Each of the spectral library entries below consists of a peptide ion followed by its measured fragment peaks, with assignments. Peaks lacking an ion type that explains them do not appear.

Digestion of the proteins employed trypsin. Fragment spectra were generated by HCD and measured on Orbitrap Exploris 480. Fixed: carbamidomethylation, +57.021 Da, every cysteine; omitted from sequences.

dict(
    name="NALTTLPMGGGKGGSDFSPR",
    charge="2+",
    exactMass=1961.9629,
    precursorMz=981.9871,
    peaks={158.092: (2, "a2"), 186.087: (7, "b2"), 215.139: (1, "int(LT)"), 271.177: (2, "a3"), 272.171: (3, "y2"), 299.171: (13, "b3"), 359.203: (2, "y3"), 382.208: (5, "b4-H2O"), 400.219: (6, "b4"), 483.256: (17, "b5-H2O"), 501.267: (5, "b5"), 506.272: (10, "y4"), 528.258: (2, "int(PMGGGK)"), 586.358: (2, "a6"), 596.340: (12, "b6-H2O"), 614.352: (5, "b6"), 675.316: (19, "y14 2+"), 731.859: (6, "y15 2+"), 765.352: (1, "y7"), 782.381: (4, "y16 2+"), 822.373: (6, "y8"), 832.906: (7, "y17 2+"), 889.449: (5, "y18 2+"), 924.971: (2, "y19 2+"), 950.476: (2, "y9"), 972.985: (6, "prec-H2O 2+"), 973.482: (9, "prec-NH3 2+"), 1007.485: (2, "y10"), 1064.511: (3, "y11"), 1121.534: (7, "y12"), 1252.575: (4, "y13"), 1331.613: (1, "y14-H2O"), 1332.608: (3, "y14-NH3"), 1349.627: (100, "y14"), 1457.707: (4, "b16"), 1462.711: (9, "y15"), 1563.759: (8, "y16"), 1664.815: (8, "y17")}
)
Conf.: 0.99